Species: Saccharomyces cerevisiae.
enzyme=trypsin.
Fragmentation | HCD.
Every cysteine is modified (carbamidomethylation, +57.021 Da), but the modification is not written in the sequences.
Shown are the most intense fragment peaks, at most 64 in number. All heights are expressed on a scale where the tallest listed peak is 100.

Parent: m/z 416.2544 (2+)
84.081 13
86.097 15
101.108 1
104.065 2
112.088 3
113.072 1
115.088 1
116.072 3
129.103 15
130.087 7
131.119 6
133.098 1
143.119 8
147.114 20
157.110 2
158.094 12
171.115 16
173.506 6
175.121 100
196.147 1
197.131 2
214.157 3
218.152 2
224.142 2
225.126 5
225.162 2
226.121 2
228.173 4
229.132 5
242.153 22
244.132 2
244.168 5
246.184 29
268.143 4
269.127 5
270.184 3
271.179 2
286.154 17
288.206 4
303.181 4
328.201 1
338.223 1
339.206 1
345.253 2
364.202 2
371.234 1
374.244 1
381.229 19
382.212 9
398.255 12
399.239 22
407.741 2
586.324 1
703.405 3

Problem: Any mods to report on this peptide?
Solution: None.

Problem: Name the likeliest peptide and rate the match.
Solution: KKDDVVK
Chance of being right: 95%

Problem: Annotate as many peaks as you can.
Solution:
y1: 147.114
y2: 246.184
y3: 345.253
y6: 703.405
b4²⁺: 244.132
b5: 586.324
y1-H2O: 129.103
y1-NH3: 130.087
y2-H2O: 228.173
a1: 101.108
parent-NH3²⁺: 407.741
immonium K-NH3: 84.081

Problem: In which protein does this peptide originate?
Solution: V-type proton ATPase subunit G (VMA10, P48836), residues 90 to 96.